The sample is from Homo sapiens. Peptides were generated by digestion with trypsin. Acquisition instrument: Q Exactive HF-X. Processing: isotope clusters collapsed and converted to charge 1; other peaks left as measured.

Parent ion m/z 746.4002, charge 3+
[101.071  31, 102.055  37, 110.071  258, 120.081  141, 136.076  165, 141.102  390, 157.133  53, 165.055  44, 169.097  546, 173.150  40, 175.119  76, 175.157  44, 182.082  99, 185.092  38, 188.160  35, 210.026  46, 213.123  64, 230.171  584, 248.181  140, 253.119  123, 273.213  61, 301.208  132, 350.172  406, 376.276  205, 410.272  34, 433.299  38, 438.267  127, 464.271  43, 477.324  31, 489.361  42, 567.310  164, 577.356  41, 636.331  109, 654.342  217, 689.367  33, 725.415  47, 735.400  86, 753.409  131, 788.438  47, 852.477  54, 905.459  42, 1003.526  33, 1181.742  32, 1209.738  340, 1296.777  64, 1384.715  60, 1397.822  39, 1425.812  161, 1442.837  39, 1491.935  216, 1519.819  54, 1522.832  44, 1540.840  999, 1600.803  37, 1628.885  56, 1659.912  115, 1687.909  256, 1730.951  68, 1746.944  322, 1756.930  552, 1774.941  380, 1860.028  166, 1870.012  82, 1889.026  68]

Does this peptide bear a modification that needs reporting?
Yes, the peptide has a TMT 6/10/11-plex tag on the N-terminus and a TMT 6/10/11-plex tag on K7.

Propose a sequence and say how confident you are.
(+229.16)-AHESVVK(+229.16)SEDFSLPAY (prob. 0.99)

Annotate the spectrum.
- 1540.840: b10
- 230.171: tag ion
- 1756.930: b12-H2O
- 169.097: int PA
- 350.172: y3
- 141.102: int PA-CO
- 1774.941: b12
- 1209.738: b7
- 1746.944: a12
- 110.071: imm(H)
- 1687.909: b11
- 654.342: b4
- 136.076: imm(Y)
- 567.310: b3
- 1425.812: b9
- 120.081: imm(F)
- 301.208: b1
- 753.409: b5
- 438.267: b2
- 253.119: y2
- 1659.912: a11
- 636.331: b4-H2O
- 182.082: y1
- 735.400: b5-H2O
- 1870.012: b13-H2O
- 1296.777: b8
- 273.213: a1
- 852.477: b6
- 725.415: a5
- 1522.832: b10-H2O
- 1397.822: a9
- 102.055: imm(E)
- 410.272: a2
- 689.367: int K(+229.16)SED
- 1181.742: a7

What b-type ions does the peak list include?
b1, b2, b3, b4, b5, b6, b7, b8, b9, b10, b11 and b12.

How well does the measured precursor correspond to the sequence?
Calculated m/z 746.4000 implies an error of +0.3 ppm.

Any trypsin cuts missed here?
Missed cleavage count: 1; located after K7.